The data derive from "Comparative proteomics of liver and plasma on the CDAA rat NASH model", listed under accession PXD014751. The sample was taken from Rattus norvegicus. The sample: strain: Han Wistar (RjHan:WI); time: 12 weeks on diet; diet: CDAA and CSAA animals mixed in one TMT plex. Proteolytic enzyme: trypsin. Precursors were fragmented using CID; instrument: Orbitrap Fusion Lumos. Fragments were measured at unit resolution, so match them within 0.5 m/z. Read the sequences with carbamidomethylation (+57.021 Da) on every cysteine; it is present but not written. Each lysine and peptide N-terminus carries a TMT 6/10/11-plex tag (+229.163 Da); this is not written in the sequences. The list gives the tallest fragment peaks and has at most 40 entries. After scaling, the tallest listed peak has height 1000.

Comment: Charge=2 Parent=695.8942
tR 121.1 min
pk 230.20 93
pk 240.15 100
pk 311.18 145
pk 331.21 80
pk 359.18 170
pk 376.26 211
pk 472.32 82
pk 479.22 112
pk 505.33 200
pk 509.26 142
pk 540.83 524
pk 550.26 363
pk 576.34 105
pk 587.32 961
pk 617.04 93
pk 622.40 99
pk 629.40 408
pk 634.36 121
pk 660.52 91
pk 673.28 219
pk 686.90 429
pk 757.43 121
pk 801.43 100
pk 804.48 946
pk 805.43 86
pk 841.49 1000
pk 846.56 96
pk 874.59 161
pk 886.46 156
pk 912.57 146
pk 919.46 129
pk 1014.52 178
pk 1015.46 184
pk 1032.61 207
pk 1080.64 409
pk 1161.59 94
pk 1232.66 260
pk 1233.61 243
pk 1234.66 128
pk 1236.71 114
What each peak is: 376.26: y1 | 505.33: y2 | 634.36: y3 | 804.48: y5 | 919.46: y6 | 1032.61: y7 | 359.18: b1 | 472.32: b2 | 587.32: b3 | 757.43: b5 | 886.46: b6 | 1015.46: b7 | 1014.52: y7-H2O | 331.21: a1 | 686.90: precursor-H2O 2+ | 805.43: y5 13C
Putative peptide: EIDGLEEK (prob. 0.99)
Modified residues: only the fixed ones | Precursor error: -1.3 ppm | Bonds covered: 6 of 7 | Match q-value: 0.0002 | Protein's organism: Rattus norvegicus | Precursor neutral mass: 1389.774 Da